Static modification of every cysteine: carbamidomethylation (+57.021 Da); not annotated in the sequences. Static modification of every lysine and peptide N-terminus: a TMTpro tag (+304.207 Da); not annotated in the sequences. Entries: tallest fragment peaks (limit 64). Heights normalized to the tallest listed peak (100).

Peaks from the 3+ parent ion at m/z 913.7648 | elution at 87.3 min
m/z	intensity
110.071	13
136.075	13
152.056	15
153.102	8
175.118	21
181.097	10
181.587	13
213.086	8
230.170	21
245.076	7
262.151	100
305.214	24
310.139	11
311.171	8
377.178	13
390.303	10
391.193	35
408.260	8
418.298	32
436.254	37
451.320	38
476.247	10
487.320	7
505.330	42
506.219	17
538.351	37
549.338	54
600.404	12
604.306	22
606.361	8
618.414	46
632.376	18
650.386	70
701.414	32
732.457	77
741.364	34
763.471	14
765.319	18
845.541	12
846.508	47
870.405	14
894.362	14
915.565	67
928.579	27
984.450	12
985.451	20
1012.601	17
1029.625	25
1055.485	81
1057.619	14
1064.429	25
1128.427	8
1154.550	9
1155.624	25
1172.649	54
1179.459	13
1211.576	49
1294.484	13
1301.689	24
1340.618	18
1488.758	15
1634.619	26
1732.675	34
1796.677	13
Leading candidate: LSINLT(ph)EDEEGVANEHQVDSR
Assignment confidence: confident, 99%
Runners-up: none in contention
Modified residues: phosphorylation on T6 | Molecular formula: C104[13C]7H181N30[15N]2O46P | Theoretical neutral mass: 2738.2721 Da | Precursor error: +0.2 ppm | Bond coverage: 17 of 20 | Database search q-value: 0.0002 | From protein: Terminal uridylyltransferase 7 (Tut7, Q5BLK4) | Protein positions: 860-880 | Taxon: Mus musculus | Precursor neutral mass: 2738.273 Da | Residues whose order the peaks leave open: T6-E9
Interpreted peaks: y1 175.118; y2 262.151; y3 377.178; y4 476.247; y5 604.306; y6 741.364; y7 870.405; y8 984.450; y9 1055.485; y10 1154.550; y11 1211.576; y12 1340.618; b1 418.298; b2 505.330; b3 618.414; b4 732.457; b5 845.541; b2-H2O 487.320; b3-H2O 600.404; b6-H3PO4 928.579; b7-H3PO4 1057.619; b8-H3PO4 1172.649; b9-H3PO4 1301.689; a1 390.303; ED internal 245.076; Imm-H 110.071; whole tag 305.214

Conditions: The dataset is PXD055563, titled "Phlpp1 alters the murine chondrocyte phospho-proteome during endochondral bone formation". Organism of origin: Mus musculus. The sample: material: chondrocytes; extract: phosphopeptide enriched (Fe-NTA); fraction: 01. Proteolytic enzyme: trypsin. The experiment used Orbitrap Fusion Lumos as its mass spectrometer.